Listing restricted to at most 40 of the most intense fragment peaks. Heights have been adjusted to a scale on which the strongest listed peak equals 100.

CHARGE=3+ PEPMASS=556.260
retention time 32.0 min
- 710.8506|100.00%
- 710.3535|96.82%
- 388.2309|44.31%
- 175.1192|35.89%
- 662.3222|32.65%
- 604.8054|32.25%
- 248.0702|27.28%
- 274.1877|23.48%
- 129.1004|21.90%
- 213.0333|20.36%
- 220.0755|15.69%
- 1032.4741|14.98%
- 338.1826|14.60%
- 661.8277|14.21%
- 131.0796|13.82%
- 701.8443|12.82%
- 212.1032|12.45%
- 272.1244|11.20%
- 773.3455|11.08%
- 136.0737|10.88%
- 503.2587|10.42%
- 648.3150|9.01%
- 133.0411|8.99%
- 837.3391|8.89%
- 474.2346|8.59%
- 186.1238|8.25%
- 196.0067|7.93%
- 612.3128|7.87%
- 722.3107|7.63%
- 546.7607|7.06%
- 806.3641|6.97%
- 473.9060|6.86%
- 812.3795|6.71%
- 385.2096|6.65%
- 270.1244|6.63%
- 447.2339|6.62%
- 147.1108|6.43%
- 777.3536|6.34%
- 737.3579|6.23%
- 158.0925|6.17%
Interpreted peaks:
- y1 +R, 175.1192
- y2 +V, 274.1877
- y3 +N, 388.2309
- y4 +D, 503.2587
- y6 +SF, 737.3579
- y7²⁺ +R, 447.2339
- y10²⁺ +VSE, 604.8054
- y11²⁺ +N, 661.8277
- y12²⁺ +P, 710.3535
- y12³⁺, 473.9060
- b2 +SC[Carbamidomethyl], 248.0702
- y1-NH3, 158.0925
- y9-NH3²⁺, 546.7607
- y12-NH3²⁺, 701.8443
- a2, 220.0755
- internal PN, 212.1032
- y12²⁺ isotope, 710.8506
Possible peptides: {"SC[Carbamidomethyl]PNVSERSFDNVR": "high"}
Matched intensity: 64%
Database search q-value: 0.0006
Measured neutral mass: 1665.758 Da
Termini: one end was not made by the enzyme

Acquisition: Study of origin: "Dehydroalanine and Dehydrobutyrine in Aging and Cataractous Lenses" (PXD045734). Sample organism: Homo sapiens. The sample: material: lens fiber cells; extract: urea-insoluble fraction; lens region: inner nucleus. Digested with trypsin. The mass spectrometer used was Q Exactive, with HCD as the fragmentation method.